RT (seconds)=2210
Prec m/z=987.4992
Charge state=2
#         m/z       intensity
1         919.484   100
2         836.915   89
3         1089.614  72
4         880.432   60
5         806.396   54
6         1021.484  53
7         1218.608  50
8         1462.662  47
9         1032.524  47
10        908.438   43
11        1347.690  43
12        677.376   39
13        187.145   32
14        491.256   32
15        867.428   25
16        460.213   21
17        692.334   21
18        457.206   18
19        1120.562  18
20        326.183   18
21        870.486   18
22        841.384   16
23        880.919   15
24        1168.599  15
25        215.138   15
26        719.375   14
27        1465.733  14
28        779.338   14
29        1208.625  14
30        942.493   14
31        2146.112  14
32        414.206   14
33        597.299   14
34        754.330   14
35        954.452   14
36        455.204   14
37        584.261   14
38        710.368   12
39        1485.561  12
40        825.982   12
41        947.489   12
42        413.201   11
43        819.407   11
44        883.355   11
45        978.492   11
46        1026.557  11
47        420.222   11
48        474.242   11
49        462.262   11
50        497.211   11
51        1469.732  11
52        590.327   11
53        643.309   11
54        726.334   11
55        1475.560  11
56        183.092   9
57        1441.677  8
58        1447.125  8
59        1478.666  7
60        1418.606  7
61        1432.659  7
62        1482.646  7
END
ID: TISPLDEEGILESVASTGR
How sure: 99%
Modified residues: none
Elemental formula: C83H140N22O33
Calculated mass: 1972.9953 Da
Error: -5.8 ppm
Matched intensity: 56%
Bond coverage: 12 of 18
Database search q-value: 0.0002
Measured neutral mass: 1972.984 Da
Labelled peaks:
187.145 → a2
215.138 → b2
413.201 → int. SPLD
420.222 → y4
474.242 → y5-NH3
491.256 → y5
584.261 → int. PLDEE
590.327 → y6
677.376 → y7
806.396 → y8
836.915 → y16 2+
867.428 → b8-H2O
880.432 → y17 2+
880.919 → y17 2+ isotope
919.484 → y9
978.492 → p-H2O 2+
1089.614 → y11
1168.599 → b11
1218.608 → y12
1347.690 → y13
1462.662 → y14
1465.733 → b14-H2O

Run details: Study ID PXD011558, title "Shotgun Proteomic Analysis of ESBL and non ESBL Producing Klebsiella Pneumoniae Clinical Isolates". Sample from Klebsiella pneumoniae subsp. pneumoniae KP5-1. Cleavage enzyme: trypsin. The instrument used was TripleTOF 5600.